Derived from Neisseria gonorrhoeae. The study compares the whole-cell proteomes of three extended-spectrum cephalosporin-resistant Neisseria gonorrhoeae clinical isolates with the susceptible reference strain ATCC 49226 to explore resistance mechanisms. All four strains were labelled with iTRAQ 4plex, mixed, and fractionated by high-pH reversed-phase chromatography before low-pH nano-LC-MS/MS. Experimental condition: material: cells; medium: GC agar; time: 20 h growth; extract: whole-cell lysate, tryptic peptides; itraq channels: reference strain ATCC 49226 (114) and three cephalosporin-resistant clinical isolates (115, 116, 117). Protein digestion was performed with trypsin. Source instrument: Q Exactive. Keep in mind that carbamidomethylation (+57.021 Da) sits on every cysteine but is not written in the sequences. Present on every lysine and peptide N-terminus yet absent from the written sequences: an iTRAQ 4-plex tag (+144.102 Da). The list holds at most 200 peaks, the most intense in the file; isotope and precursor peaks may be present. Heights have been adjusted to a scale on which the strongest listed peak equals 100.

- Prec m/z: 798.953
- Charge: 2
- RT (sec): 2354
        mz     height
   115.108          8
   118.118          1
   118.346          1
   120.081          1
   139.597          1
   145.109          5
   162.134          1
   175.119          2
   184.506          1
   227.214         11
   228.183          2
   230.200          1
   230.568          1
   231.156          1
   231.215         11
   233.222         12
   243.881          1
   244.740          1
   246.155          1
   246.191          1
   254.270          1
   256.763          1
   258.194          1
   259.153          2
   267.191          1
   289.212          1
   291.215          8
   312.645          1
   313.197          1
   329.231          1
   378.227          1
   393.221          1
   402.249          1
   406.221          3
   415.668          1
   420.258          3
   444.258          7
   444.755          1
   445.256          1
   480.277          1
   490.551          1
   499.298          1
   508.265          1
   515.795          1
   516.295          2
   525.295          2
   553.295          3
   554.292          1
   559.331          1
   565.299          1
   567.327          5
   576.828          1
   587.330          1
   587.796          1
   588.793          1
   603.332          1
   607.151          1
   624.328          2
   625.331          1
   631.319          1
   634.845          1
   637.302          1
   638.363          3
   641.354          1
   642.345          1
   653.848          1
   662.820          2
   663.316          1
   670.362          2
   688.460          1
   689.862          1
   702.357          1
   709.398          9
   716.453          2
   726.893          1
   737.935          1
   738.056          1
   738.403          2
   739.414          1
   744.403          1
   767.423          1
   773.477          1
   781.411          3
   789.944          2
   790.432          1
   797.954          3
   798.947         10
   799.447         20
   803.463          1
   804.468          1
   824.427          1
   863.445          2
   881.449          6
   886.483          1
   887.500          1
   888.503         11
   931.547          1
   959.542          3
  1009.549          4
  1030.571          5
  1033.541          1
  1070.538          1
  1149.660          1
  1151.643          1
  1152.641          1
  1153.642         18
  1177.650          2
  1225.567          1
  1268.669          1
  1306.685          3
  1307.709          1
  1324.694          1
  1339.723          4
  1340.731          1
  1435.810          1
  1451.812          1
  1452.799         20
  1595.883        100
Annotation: [(115.108, "reporter ion"), (120.081, "Imm-F"), (145.109, "tag ion"), (230.200, "a1"), (258.194, "b1"), (291.215, "y1"), (329.231, "b2"), (402.249, "y2-H2O"), (420.258, "y2"), (444.258, "b3"), (445.256, "int. DKG"), (480.277, "b7++"), (515.795, "b8++"), (516.295, "int. ADKG"), (567.327, "y3"), (634.845, "y9++"), (638.363, "y4"), (653.848, "b10++"), (670.362, "y10++"), (688.460, "a4"), (709.398, "y5"), (716.453, "b4"), (773.477, "b5"), (789.944, "precursor-H2O++"), (790.432, "precursor-NH3++"), (824.427, "y6"), (863.445, "y7-H2O"), (881.449, "y7"), (888.503, "b6"), (931.547, "a7"), (959.542, "b7"), (1030.571, "b8"), (1149.660, "a9"), (1153.642, "y8"), (1177.650, "b9"), (1268.669, "y9"), (1306.685, "b10"), (1339.723, "y10"), (1340.731, "y10 isotope")]
Best hit: LADKGDAAFEK (prob. 0.99)
Modifications: only the fixed ones; Intensity explained: 33%; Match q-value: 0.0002; Residues whose order the peaks leave open: none